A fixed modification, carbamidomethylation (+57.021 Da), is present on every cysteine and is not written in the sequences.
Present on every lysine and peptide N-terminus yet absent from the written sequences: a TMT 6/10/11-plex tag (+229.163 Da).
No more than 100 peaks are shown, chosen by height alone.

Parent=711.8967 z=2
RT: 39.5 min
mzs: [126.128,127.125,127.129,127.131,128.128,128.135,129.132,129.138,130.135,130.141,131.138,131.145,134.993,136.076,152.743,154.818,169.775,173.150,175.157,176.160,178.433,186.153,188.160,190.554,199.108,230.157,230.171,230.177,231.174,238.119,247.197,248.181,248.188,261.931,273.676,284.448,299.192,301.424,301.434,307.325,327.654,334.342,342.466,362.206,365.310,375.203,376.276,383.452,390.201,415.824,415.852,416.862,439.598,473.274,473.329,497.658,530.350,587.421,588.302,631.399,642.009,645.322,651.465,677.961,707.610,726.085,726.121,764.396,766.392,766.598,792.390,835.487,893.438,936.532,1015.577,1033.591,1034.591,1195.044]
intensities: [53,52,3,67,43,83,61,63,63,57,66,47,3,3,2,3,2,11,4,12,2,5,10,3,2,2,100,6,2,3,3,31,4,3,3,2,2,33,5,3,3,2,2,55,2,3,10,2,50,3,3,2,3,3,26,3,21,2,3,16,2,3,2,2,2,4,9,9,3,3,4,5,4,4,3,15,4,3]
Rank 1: CPTGFTGPK
Estimated probability: 0.99
Modifications: only the fixed ones
Molecular formula: C58[13C]8H105N13[15N]2O17S
Calculated mass: 1421.7743 Da
Mass error: +3.2 ppm
Matched intensity: 81%
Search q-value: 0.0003
Species: Mus musculus
Peak labels: 376.276 (y(1)); 473.329 (y(2)); 530.350 (y(3)); 631.399 (y(4)); 835.487 (y(6)); 936.532 (y(7)); 1033.591 (y(8)); 390.201 (b(1)); 588.302 (b(3)); 645.322 (b(4)); 792.390 (b(5)); 893.438 (b(6)); 1015.577 (y(8)-H2O); 362.206 (a(1)); 764.396 (a(5)); 230.171 (whole tag); 126.128 (tag reporter); 127.125 (tag reporter); 127.129 (tag reporter); 127.131 (tag reporter); 128.128 (tag reporter); 128.135 (tag reporter); 129.132 (tag reporter); 129.138 (tag reporter); 130.135 (tag reporter); 130.141 (tag reporter); 131.138 (tag reporter); 131.145 (tag reporter); 231.174 (whole tag M+1); 1034.591 (y(8) M+1)

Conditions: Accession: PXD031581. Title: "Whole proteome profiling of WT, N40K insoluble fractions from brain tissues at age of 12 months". Source organism: Mus musculus. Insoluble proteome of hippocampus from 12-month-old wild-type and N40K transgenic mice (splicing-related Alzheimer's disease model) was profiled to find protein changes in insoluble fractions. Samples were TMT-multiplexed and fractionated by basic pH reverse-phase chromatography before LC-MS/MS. Sample conditions: run type: fraction series; material: hippocampus; time: 12 months of age; extract: RIPA-insoluble fraction (8 M urea, 2% SDS); tmt mix: wild type and N40K transgenic; fraction: 15. Cleaved with trypsin. Which instrument and fragmentation? Q Exactive HF and HCD.